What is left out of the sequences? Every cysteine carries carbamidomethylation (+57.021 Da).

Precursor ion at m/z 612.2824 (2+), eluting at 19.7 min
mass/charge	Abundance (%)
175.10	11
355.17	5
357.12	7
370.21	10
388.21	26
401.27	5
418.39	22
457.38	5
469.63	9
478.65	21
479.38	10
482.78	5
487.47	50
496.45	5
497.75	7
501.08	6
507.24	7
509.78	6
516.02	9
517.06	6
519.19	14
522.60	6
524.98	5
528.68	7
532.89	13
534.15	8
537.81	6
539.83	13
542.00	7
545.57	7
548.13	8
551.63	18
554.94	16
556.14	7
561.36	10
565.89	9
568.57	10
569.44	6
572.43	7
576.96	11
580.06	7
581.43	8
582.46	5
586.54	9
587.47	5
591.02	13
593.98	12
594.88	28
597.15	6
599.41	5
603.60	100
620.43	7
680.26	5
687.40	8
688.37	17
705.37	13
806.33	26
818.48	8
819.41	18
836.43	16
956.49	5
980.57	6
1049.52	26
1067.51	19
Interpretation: SYHMTADSRR
Certainty: very strong
Intensity explained: 47%; Precursor neutral mass: 1222.550 Da; Order taken from the database: S1-Y2, T5-D7, S8-R9
Annotation: 175.10 is y1, 370.21 is b3-H2O, 388.21 is b3, 401.27 is y3-NH3, 418.39 is y3, 487.47 is y8^2, 519.19 is b4, 603.60 is precursor-H2O^2, 687.40 is y6-H2O, 688.37 is y6-NH3, 705.37 is y6, 806.33 is b7, 818.48 is y7-H2O, 819.41 is y7-NH3, 836.43 is y7, 956.49 is y8-NH3, 1049.52 is b9

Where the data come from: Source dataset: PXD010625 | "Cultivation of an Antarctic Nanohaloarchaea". Conditions of this sample: run type: fraction series; organism: Candidatus Nanohaloarchaeum antarcticus with Halorubrum lacusprofundi (enrichment co-culture); material: cells (whole cell protein extract); extract: SDS-PAGE gel slice, in-gel trypsin digest; fraction: gel slice 175-315 kDa. Proteolysis was carried out with trypsin. Spectra were acquired on Orbitrap Fusion Lumos. Fragment tolerance: 0.5 m/z.